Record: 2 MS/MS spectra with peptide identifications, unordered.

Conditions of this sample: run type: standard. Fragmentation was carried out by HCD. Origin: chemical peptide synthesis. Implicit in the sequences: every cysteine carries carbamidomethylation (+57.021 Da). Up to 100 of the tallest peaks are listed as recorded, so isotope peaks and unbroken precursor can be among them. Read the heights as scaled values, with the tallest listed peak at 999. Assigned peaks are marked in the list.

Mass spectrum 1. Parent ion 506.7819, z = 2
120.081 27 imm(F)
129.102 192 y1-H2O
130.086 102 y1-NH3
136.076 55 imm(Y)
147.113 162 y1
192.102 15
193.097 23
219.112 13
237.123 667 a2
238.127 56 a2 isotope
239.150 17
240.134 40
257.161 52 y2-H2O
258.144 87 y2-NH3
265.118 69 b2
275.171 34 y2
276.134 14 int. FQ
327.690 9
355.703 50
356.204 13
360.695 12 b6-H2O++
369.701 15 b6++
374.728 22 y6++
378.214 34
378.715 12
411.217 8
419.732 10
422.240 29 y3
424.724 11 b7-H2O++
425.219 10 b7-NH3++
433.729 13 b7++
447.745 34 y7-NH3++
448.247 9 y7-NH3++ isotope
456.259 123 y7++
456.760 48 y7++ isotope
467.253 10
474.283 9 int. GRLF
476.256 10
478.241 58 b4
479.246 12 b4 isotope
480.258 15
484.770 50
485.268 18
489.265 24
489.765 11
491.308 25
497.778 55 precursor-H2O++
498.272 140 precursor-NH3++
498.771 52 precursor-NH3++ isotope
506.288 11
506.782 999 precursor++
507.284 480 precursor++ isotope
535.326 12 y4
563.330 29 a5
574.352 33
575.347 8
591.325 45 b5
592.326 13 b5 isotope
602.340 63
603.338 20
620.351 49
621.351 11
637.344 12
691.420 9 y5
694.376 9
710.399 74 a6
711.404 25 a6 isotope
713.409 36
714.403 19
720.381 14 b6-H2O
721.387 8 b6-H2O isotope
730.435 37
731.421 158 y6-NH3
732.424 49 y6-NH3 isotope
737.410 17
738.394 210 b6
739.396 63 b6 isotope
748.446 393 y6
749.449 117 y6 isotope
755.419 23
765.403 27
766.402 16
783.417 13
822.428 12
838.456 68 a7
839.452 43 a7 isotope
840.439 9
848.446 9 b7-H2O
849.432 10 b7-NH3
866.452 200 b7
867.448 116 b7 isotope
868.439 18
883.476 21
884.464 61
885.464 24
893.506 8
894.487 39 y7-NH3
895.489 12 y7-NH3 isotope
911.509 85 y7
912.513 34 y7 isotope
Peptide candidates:
- TYGRLFQK, 99%
Monoisotopic mass: 1011.5502 Da

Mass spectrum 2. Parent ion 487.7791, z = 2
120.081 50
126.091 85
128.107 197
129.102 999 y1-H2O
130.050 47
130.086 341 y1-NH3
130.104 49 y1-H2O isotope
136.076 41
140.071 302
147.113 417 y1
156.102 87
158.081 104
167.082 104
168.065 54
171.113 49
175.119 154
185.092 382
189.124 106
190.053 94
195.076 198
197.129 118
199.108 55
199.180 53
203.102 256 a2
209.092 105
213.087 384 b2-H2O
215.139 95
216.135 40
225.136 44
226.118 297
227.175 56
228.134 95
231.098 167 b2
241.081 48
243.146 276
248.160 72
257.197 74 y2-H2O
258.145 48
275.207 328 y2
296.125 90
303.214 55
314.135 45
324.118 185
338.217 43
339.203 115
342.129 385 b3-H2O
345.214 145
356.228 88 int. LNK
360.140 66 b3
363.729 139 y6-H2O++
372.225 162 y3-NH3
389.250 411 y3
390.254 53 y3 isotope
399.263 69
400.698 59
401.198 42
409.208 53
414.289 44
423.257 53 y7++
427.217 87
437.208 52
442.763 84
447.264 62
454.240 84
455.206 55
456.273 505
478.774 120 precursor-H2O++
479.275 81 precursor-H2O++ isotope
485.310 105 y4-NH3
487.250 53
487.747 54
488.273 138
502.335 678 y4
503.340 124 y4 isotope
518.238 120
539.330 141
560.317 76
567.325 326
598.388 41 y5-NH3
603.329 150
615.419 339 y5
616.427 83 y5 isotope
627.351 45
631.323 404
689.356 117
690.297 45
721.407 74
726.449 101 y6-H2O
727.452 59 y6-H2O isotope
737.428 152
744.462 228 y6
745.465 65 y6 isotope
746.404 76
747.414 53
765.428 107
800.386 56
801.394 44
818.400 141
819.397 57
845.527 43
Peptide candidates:
- ETEILNKK, 99%
Monoisotopic mass: 973.5444 Da